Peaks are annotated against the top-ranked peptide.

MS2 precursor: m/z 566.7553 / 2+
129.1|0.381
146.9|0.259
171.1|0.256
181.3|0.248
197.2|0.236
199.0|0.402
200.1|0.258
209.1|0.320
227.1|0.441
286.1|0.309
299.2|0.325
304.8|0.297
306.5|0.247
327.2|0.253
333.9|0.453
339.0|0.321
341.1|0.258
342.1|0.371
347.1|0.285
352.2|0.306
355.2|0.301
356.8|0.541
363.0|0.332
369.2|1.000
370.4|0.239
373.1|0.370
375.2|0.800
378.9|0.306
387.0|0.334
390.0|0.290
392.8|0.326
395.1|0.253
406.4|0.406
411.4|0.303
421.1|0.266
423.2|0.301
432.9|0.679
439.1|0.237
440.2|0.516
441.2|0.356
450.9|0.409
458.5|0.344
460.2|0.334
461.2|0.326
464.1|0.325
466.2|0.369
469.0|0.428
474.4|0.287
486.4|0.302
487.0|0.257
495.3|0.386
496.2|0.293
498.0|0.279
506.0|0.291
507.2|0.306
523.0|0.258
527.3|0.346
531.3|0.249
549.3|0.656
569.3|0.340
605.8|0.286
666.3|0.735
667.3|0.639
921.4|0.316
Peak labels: y3 or b4-H3PO4 369.2, y6 666.3, y4 440.2, y6²⁺ 333.9, b5-H3PO4 466.2, y5 569.3, y9-H3PO4 921.4, b3 286.1, b2 171.1, a4 439.1
Proposed peptides:
- LGDT(+79.97)PEAPPR	99%
Modified residues: phosphorylation on T4
Share of listed intensity explained: 20%
Backbone bonds with an ion: 5 of 9
Taxon: Mus musculus
Neutral mass: 1131.496 Da

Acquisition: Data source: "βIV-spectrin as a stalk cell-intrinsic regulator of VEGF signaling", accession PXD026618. Sample source (organism): Mus musculus. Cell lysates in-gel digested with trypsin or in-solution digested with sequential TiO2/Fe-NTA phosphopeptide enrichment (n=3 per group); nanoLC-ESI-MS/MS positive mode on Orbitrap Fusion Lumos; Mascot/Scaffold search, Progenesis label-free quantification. Experimental condition: material: endothelial cells; extract: phosphopeptide enrichment, Fe-NTA. Tandem mass spectra were obtained on Orbitrap Fusion Lumos. Expect fragment mass errors of up to 0.5 m/z.